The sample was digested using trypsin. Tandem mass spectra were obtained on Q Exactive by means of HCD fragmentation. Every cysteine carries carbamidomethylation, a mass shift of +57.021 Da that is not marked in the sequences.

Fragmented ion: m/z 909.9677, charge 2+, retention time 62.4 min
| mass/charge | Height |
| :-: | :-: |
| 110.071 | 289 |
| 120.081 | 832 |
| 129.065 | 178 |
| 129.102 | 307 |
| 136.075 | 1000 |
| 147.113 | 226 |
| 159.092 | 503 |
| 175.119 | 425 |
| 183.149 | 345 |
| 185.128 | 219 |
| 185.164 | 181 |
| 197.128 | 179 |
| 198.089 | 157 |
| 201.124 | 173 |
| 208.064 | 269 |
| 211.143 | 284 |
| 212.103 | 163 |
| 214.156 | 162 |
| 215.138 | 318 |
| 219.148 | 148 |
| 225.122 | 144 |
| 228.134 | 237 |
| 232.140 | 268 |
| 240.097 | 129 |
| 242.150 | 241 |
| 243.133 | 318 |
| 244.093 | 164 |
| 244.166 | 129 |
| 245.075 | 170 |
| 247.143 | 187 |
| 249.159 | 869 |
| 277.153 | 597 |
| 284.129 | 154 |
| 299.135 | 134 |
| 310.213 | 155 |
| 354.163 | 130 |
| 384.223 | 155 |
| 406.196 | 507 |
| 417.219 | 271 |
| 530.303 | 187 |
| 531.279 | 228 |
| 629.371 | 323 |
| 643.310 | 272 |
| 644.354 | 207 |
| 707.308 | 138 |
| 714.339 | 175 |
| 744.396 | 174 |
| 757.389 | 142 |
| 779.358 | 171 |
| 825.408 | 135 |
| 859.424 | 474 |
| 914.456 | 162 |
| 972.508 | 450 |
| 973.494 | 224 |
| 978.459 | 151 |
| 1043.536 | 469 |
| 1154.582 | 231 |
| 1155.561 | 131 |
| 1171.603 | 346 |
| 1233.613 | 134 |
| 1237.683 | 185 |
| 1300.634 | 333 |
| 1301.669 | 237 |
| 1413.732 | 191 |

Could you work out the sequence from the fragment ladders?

A neutral mass of 1817.921 Da follows from the precursor at m/z 909.9677 with charge 2+.

The y-ion series, read from the C-terminus, with a start of 19.018 (water plus a proton):
y1 175.119: +156.101 = R
y3 417.219: +242.100 = a gap, perhaps N + Q
y4 530.303: +113.084 = L/I
y5 629.371: +99.068 = V
y6 744.396: +115.025 = D
y7 859.424: +115.028 = D
y8 972.508: +113.084 = L/I
y9 1043.536: +71.028 = A
y10 1171.603: +128.067 = Q
y11 1300.634: +129.031 = E
y12 1413.732: +113.098 = L/I
Remainder from the last y ion to MH+: 405.20 = a stretch that the mass alone does not identify

Start at 1.007 (a proton) and follow the b series from the N-terminus:
b2 277.153: +276.146 = a gap, perhaps L/I + Y
b3 406.196: +129.043 = E

These steps get as far as [276.146]ELEQALDDVL[242.100]R, leaving the gaps open. Each L may be isoleucine.

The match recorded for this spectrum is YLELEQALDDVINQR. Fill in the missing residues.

Gap 276.146 -> YL (276.147)
Gap 242.100 -> NQ (242.102)
Total: 1817.916 Da calculated, 1817.921 Da from the precursor.

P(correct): 0.99
Assignments: 175.119 y1 | 417.219 y3 | 530.303 y4 | 629.371 y5 | 744.396 y6 | 859.424 y7 | 972.508 y8 | 1043.536 y9 | 1171.603 y10 | 1300.634 y11 | 1413.732 y12 | 277.153 b2 | 406.196 b3 | 1154.582 y10-NH3 | 249.159 a2 | 136.075 imm(Y)